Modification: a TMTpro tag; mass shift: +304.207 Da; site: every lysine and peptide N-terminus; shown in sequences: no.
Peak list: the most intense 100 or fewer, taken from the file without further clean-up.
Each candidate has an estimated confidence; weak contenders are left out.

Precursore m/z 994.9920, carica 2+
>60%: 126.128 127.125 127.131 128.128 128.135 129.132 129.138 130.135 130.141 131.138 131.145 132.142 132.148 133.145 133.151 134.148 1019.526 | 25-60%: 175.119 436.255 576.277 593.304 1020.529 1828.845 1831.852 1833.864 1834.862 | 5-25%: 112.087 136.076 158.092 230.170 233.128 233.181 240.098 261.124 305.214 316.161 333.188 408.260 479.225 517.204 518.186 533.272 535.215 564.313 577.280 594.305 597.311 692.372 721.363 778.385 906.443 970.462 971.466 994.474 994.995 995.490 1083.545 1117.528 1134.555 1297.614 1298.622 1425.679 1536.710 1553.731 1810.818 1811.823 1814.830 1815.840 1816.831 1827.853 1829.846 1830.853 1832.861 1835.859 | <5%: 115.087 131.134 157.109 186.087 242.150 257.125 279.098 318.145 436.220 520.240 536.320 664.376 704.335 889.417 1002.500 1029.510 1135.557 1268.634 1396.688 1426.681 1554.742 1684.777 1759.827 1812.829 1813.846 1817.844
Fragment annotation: 175.119 y1 +R, 333.188 y3 +GT, 593.304 y5 +PY, 721.363 y6 +Q, 778.385 y7 +G, 906.443 y8 +Q, 1019.526 y9 +L, 1134.555 y10 +D, 1297.614 y11 +Y, 1425.679 y12 +Q, 1553.731 y13 +Q, 436.255 b1 +M, 564.313 b2 +Q, 692.372 b3 +Q, 970.462 b5 +YD, 1083.545 b6 +L, 1268.634 b8 +QG, 1396.688 b9 +Q, 157.109 y1-H2O, 158.092 y1-NH3, 316.161 y3-NH3, 479.225 y4-NH3, 576.277 y5-NH3, 704.335 y6-NH3, 889.417 y8-NH3, 1002.500 y9-NH3, 1117.528 y10-NH3, 1536.710 y13-NH3, 408.260 a1, 536.320 a2, 664.376 a3, 994.995 p++, 186.087 int QG, 233.128 int PY-CO, 242.150 int LQ, 257.125 int QQ, 261.124 int PY, 279.098 int YD, 318.145 int PYG, 520.240 int QYDL, 535.215 int QQYD, 112.087 R-NH3 immonium, 136.076 Y immonium, 305.214 intact tag, 126.128 reporter ion, 127.125 reporter ion, 127.131 reporter ion, 128.128 reporter ion, 128.135 reporter ion, 129.132 reporter ion, 129.138 reporter ion, 130.135 reporter ion, 130.141 reporter ion, 131.134 reporter ion, 131.138 reporter ion, 131.145 reporter ion, 132.142 reporter ion, 132.148 reporter ion, 133.145 reporter ion, 133.151 reporter ion, 134.148 reporter ion, 577.280 y5-NH3 isotope, 594.305 y5 isotope, 971.466 b5 isotope, 995.490 p++ isotope, 1020.529 y9 isotope, 1135.557 y10 isotope, 1298.622 y11 isotope, 1426.681 y12 isotope, 1554.742 y13 isotope
Candidate: MQQYDLQGQPYGTR - 99%
Formula: C80[13C]7H134N22[15N]2O27S
Calculated mass: 1987.9747 Da
Backbone bonds with an ion: 11 of 13
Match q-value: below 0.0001
Protein: BOS complex subunit NCLN (NCLN, Q969V3)
Order not fixed by the main ion series: P10-Y11, G12-T13

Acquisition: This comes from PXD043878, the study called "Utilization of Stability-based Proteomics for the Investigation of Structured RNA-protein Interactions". The sample was sourced from Homo sapiens. Recorded for this sample: strain: LNCaP; material: nuclear lysate. Proteolysis: trypsin. These are HCD spectra acquired on Orbitrap Exploris 480.